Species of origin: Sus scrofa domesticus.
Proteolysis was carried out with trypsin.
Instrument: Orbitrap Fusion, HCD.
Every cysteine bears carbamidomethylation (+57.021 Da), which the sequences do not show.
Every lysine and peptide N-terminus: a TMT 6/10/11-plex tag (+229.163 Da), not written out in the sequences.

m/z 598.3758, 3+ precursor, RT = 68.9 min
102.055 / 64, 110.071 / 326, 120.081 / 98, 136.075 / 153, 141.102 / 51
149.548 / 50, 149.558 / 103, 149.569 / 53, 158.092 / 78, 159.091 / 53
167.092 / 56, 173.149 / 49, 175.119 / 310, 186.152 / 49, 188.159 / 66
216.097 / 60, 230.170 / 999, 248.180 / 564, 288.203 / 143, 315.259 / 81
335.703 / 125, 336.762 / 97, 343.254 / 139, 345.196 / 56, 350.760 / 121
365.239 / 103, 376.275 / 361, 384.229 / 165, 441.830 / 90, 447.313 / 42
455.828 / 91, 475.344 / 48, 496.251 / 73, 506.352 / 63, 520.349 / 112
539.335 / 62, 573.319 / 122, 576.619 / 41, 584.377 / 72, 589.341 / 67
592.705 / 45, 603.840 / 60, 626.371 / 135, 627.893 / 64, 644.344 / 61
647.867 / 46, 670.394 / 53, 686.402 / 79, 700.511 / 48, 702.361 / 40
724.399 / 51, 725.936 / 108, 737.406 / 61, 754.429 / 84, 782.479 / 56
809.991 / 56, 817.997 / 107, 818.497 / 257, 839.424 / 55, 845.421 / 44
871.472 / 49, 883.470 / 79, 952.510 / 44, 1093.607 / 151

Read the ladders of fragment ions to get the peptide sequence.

Since the precursor at m/z 598.3758 has charge 3+, its neutral mass is 1792.106 Da.

In the y series, reading runs from the C-terminus and begins at water plus a proton (19.018):
y1 376.275: +357.257 = K(+229.16)
y2 539.335: +163.060 = Y
y3 626.371: +87.036 = S
y4 754.429: +128.058 = Q
y5 883.470: +129.041 = E
y7 1093.607: +210.137 = a gap (could be L/I + P, in either order)
From the last y ion to the intact peptide (MH+): 699.51 = a gap (could be K(+229.16) + L/I, after taking off the terminal +229.16, in either order)

In the b series, reading runs from the N-terminus and begins at a proton (1.007):
b1 343.254: +342.247 = L/I with the terminal +229.16
b2 700.511: +357.257 = K(+229.16)

Putting the steps together: LK[gap 210.137]EQSYK. This is not a full sequence. L is written for L/I.

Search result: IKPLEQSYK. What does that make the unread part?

210.137: PL, 210.137 by calculation
Total: 1792.107 Da calculated, 1792.106 Da from the precursor.

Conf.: confident, 99%
Ions assigned: 102.055 = imm(E), 136.075 = imm(Y), 230.170 = cleaved tag, 315.259 = a1+, 343.254 = b1+, 350.760 = b2++, 376.275 = y1+, 447.313 = b4-NH3++, 455.828 = b4++, 520.349 = b5++, 539.335 = y2+, 584.377 = b6++, 592.705 = precursor-NH3+++, 626.371 = y3+, 627.893 = b7++, 700.511 = b2+, 725.936 = y8++, 737.406 = y4-NH3+, 754.429 = y4+, 883.470 = y5+, 1093.607 = y7+